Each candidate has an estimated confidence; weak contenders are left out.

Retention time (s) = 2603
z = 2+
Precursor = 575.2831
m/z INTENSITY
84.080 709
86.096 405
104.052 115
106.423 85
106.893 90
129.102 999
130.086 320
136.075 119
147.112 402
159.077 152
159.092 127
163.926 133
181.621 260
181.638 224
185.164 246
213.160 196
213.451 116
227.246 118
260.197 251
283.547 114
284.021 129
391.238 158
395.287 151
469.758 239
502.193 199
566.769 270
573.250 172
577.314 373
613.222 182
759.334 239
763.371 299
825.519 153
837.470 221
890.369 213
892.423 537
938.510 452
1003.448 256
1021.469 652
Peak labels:
y1-H2O+: 129.102
immonium K-NH3: 84.080
y8+: 1021.469
y7+: 892.423
immonium L/I: 86.096
y1+: 147.112
y4+: 577.314
y1-NH3+: 130.086
y6+: 763.371
parent-NH3++: 566.769
b8+: 1003.448
y2+: 260.197
b6+: 759.334
b7+: 890.369
internal EADW: 502.193
b5+: 573.250
y3+: 391.238
immonium W: 159.092
immonium M: 104.052
Candidate sequences:
* KEEADWMLK	almost certain
PTMs: none
Chemical formula: C51H80N12O16S
Theoretical neutral mass: 1148.5536 Da
Cleavages seen: 7 of 8
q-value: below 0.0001
Order not shown by the fragments: A4-D5

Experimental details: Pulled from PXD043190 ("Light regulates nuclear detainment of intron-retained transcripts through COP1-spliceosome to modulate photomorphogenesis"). The biological material was derived from Arabidopsis thaliana. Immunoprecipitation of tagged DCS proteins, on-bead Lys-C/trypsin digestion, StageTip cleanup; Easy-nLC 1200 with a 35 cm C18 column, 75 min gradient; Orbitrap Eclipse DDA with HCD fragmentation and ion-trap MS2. Experimental condition: genotype: DCS1 overexpression (YFP tag); treatment: immunoprecipitation bait DCS1 (YFP tag). Digested with trypsin. The spectra were recorded with HCD fragmentation.